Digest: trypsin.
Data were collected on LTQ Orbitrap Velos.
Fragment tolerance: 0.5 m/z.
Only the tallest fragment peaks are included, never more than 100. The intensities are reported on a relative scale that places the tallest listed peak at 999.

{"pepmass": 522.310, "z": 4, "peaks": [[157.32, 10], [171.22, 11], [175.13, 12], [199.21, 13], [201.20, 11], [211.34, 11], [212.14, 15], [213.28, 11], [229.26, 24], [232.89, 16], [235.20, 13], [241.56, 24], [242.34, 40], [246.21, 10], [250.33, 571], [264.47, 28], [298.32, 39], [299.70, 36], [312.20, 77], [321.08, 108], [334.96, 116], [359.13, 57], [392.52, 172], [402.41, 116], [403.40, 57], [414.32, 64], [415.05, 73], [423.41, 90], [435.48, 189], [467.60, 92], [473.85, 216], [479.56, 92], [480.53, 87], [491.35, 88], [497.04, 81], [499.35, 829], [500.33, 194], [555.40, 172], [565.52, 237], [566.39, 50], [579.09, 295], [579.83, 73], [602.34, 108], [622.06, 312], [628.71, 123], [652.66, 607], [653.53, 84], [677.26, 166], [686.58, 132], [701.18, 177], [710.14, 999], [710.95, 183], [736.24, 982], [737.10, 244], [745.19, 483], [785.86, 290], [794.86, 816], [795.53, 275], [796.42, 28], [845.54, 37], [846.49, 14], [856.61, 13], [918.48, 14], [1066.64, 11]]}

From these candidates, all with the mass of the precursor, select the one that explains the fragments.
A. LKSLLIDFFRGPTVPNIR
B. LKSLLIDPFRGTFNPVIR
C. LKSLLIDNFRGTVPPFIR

A, that is, LKSLLIDFFRGPTVPNIR. Matches among the b and y ions: 19 for A, 16 for B and 10 for C.

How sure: secure
Identified fragments:
b2+: 242.34
y4++: 250.33
y5++: 299.70
b3-NH3+: 312.20
b6++: 334.96
b7++: 392.52
y3+: 402.41
a4+: 414.32
y11+++: 435.48
y12+++: 473.85
y4+: 499.35
y4+ iso1: 500.33
b5+: 555.40
y10++: 579.09
y11++: 652.66
y12++: 710.14
b13-H2O++: 736.24
b13++: 745.19
b14++: 794.86